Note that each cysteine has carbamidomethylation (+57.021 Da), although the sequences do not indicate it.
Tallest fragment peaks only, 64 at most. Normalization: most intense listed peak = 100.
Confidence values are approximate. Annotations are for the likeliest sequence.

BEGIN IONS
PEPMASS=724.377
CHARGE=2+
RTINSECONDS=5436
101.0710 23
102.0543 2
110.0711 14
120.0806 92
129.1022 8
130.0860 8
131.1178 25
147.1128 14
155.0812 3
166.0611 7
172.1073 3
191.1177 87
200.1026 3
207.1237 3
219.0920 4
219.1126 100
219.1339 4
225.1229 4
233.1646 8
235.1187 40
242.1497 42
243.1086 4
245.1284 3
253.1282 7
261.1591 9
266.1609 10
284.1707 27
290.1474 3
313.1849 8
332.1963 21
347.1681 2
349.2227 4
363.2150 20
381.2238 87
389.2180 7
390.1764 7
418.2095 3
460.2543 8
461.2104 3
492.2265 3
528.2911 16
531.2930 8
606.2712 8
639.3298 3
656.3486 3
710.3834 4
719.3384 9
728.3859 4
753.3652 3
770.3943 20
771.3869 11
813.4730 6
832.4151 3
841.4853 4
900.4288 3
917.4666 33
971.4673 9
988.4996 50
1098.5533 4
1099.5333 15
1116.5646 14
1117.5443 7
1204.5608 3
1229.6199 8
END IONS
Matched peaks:
Imm-Q 101.0710
Imm-H 110.0711
Imm-F 120.0806
y1-H2O+ 129.1022
y1-NH3+ 130.0860
y1+ 147.1128
QA-CO internal 172.1073
a2+ 191.1177
QA internal 200.1026
PH-CO internal 207.1237
b2+ 219.1126
FL-CO internal 233.1646
PH internal 235.1187
LQ internal 242.1497
NQ internal 243.1086
FP internal 245.1284
FL internal 261.1591
y2-H2O+ 266.1609
y2+ 284.1707
LQA internal 313.1849
b3+ 332.1963
QAF internal 347.1681
y3-H2O+ 363.2150
y3+ 381.2238
FLQ internal 389.2180
FNQ internal 390.1764
b4+ 460.2543
QAFN internal 461.2104
y4+ 528.2911
b5+ 531.2930
y5-NH3+ 639.3298
y5+ 656.3486
y6-NH3+ 753.3652
y6+ 770.3943
y7-NH3+ 900.4288
y7+ 917.4666
y8-NH3+ 971.4673
y8+ 988.4996
y9-NH3+ 1099.5333
y9+ 1116.5646
Putative IDs:
* AFLQAFNQFPHK | very high
Formula: C70H98N18O16 | Share of listed intensity explained: 86% | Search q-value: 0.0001 | Precursor neutral mass: 1446.739 Da | Order not shown by the fragments: A1-F2

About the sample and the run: The sample: organism: Helicobacter pylori. The protease used was trypsin.